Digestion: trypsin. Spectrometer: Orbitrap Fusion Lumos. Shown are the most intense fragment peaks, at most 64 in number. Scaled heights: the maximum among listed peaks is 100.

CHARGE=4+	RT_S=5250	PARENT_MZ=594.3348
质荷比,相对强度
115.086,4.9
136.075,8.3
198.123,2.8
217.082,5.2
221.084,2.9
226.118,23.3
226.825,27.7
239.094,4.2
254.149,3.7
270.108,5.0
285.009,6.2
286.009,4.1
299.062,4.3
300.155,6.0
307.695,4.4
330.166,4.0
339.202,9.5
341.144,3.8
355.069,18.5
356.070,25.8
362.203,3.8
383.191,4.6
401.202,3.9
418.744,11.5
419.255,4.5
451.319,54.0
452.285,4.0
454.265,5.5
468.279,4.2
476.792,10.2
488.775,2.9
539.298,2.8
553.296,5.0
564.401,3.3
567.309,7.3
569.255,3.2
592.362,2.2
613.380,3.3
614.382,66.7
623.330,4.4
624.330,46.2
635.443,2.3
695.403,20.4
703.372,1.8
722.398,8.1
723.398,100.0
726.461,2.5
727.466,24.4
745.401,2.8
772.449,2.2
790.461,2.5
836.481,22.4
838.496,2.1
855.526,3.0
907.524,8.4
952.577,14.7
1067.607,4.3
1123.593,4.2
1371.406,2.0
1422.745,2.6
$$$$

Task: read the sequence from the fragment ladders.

Precursor: m/z 594.3348; charge: 4+; neutral mass: 2373.310 Da.

From a start of water plus a proton (19.018), the y ions read from the C-terminal end:
y1 451.319: +432.301 = K(+304.21)
y2 614.382: +163.063 = Y
y3 727.466: +113.084 = L/I
y4 855.526: +128.060 = Q
y5 952.577: +97.051 = P
y6 1067.607: +115.030 = D
From the final y ion to the whole peptide (MH+): 1306.71 = residues left unassigned

b ladder (N-terminus first), start = proton (1.007):
b1 452.285: +451.278 = F with the terminal +304.21
b2 567.309: +115.024 = D
b3 624.330: +57.021 = G
b4 723.398: +99.068 = V
b5 836.481: +113.083 = L/I
b6 907.524: +71.043 = A
b8 1123.593: +216.069 = possibly D + T, or E + S
b 1422.745: +299.152 = possibly L/I + W

Given the precursor mass, the b ion at 1123.593 and the y ion at 1067.607 break bonds that are 184.12 apart: possibly A + L/I

That gives (+304.21)-FDGVLA<216.069><184.12>DPQLYK(+304.21); these steps do not settle the rest. L is written for L/I.

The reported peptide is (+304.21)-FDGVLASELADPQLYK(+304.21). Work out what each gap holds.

216.069 = SE (calculated 216.075)
184.12 = LA (calculated 184.121)
The whole peptide comes to 2373.308 Da, against 2373.310 measured.

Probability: 99%
What each peak is:
451.32,y(1) +K(+304.21)
614.38,y(2) +Y
307.70,y(2)++
727.47,y(3) +L
855.53,y(4) +Q
952.58,y(5) +P
476.79,y(5)++
1067.61,y(6) +D
452.29,b(1) +(+304.21)-F
567.31,b(2) +D
624.33,b(3) +G
723.40,b(4) +V
836.48,b(5) +L
907.52,b(6) +A
1123.59,b(8) +SE
1422.75,b(11) +LAD
838.50,y(4)-NH3
468.28,y(5)-NH3++
695.40,a(4)
198.12,internal-PQ-CO
217.08,internal-SE
226.12,internal-PQ
300.16,internal-LAD
330.17,internal-SEL
339.20,internal-PQL
341.14,internal-DPQ
401.20,internal-LASE
136.08,imm. Y